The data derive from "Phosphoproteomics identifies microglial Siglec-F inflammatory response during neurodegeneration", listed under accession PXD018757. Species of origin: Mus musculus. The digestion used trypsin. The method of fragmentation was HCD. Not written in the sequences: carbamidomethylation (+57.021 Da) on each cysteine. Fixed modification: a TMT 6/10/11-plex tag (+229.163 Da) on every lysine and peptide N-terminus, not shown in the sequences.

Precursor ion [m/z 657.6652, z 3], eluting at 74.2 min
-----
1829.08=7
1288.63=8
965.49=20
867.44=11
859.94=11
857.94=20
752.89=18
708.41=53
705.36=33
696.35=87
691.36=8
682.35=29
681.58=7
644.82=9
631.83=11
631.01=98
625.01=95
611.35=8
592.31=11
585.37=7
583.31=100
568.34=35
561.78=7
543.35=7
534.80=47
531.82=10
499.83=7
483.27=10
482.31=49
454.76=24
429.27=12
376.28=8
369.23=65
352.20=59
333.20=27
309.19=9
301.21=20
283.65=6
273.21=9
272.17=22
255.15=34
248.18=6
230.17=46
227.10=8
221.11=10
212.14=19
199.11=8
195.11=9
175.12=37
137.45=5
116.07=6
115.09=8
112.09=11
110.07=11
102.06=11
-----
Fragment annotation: y1 +R at 175.12; y2 +P at 272.17; y3 +P at 369.23; y4 +L at 482.31; y5 +E at 611.35; y6 +P at 708.41; b1 +A at 301.21; b2 +Q at 429.27; b3 +R at 585.37; b6^2 +PPE at 454.76; b7^2 +G at 483.27; y2-NH3 at 255.15; y3-NH3 at 352.20; y9-H3PO4 at 965.49; y12-H3PO4 at 1288.63; y12-H3PO4^2 at 644.82; b3-NH3 at 568.34; b4-NH3^2 at 333.20; b9-H3PO4^2 at 583.31; b10-H3PO4^2 at 631.83; b11-H3PO4^2 at 696.35; b12-H3PO4^2 at 752.89; a1 at 273.21; parent-H3PO4^3 at 625.01; int. PP at 195.11; int. PE-CO at 199.11; int. PE at 227.10; E immonium at 102.06; R-NH3 immonium at 112.09; whole tag at 230.17
Assignment: AQRPPEGMS(ph)PELPPR
Certainty: 99%
Chemical formula: C79[13C]4H137N23[15N]O27PS
Matched intensity: 69%
Cleavages seen: 11 of 14
Protein match: Serine/threonine-protein kinase LMTK3 (Lmtk3, Q5XJV6)
Protein's organism: Mus musculus